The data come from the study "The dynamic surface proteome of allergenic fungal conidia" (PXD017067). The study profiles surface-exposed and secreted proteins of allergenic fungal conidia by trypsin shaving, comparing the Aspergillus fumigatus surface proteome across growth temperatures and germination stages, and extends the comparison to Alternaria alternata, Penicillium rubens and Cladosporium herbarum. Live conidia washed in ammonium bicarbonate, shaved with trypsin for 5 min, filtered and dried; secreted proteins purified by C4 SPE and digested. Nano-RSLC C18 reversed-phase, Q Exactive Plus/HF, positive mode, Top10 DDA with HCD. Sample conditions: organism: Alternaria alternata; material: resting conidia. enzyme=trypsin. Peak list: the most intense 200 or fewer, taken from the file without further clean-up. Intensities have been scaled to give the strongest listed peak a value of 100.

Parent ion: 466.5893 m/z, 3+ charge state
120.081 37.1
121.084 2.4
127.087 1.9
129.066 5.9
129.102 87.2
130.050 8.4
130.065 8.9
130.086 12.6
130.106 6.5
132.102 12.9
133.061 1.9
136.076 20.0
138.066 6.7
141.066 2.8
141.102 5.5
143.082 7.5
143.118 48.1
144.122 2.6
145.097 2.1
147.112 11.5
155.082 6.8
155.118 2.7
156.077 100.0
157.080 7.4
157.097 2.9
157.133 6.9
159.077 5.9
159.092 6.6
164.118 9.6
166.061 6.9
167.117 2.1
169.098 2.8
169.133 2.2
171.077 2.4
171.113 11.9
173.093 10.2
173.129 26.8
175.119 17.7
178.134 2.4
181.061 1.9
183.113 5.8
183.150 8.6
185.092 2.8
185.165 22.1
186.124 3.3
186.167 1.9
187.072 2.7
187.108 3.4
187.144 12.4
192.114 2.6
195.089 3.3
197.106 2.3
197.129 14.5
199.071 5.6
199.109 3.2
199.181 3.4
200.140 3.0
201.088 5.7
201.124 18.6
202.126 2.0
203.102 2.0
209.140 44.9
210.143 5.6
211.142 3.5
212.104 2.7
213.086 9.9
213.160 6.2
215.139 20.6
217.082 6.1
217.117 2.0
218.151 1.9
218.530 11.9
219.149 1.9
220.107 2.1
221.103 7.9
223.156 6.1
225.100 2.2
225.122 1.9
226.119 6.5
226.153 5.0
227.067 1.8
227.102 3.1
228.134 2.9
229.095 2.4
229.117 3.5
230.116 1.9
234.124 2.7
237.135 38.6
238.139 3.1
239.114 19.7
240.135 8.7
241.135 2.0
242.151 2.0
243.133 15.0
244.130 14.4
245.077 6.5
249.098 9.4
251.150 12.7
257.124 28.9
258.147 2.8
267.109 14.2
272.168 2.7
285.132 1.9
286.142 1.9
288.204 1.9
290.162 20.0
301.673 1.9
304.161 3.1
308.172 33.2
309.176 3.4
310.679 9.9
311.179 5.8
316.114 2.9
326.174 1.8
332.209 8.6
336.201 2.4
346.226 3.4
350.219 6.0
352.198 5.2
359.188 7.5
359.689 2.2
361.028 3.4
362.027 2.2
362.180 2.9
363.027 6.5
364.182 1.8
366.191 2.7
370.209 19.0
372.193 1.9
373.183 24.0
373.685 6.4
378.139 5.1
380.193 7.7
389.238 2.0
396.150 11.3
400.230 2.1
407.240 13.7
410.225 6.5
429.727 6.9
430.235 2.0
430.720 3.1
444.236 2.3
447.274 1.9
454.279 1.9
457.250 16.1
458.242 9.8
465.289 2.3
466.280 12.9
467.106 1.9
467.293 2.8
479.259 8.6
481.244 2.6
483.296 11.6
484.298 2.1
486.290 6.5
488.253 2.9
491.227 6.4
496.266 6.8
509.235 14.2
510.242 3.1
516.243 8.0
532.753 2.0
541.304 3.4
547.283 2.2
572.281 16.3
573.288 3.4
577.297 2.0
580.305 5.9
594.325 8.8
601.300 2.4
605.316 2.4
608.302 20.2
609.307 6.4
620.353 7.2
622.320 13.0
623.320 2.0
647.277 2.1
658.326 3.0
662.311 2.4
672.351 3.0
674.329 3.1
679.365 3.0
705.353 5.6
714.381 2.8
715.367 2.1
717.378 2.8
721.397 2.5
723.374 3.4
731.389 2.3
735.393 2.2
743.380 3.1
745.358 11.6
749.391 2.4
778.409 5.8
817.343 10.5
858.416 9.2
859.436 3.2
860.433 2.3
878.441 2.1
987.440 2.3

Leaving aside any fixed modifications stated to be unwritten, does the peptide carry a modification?
No, there is none to report.

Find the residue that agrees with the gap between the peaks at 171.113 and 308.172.
Here the gap is 137.059, a match for histidine (H) with its residue mass of 137.059.

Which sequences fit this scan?
AVHVIEEHLLTH (0.99)

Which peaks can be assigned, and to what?
y2++ at 129.066, y1-H2O at 138.066, a2 at 143.118, a2 iso1 at 144.122, y1 at 156.077, y1 iso1 at 157.080, b2 at 171.113, y2-H2O at 239.114, y4++ at 242.151, y2 at 257.124, b3-H2O at 290.162, y5-H2O++ at 301.673, b3 at 308.172, b3 iso1 at 309.176, y5++ at 310.679, y5++ iso1 at 311.179, internal-VHV at 336.201, internal-HVI at 350.219, y3-H2O at 352.198, internal-EHL-H2O at 362.180, y3 at 370.209, internal-EEH-H2O at 378.139, internal-EHL at 380.193, internal-EEH at 396.150, b4 at 407.240, y7-H2O++ at 430.720, b8++ at 458.242, internal-HVIE at 479.259, y4 at 483.296, y4 iso1 at 484.298, y8++ at 496.266, internal-IEEH at 509.235, internal-IEEH iso1 at 510.242, y5 at 620.353, y6-H2O at 731.389, y6 at 749.391, b7 at 778.409, y7 at 878.441

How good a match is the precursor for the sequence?
That is an error of -0.2 ppm, since the calculated m/z is 466.5894.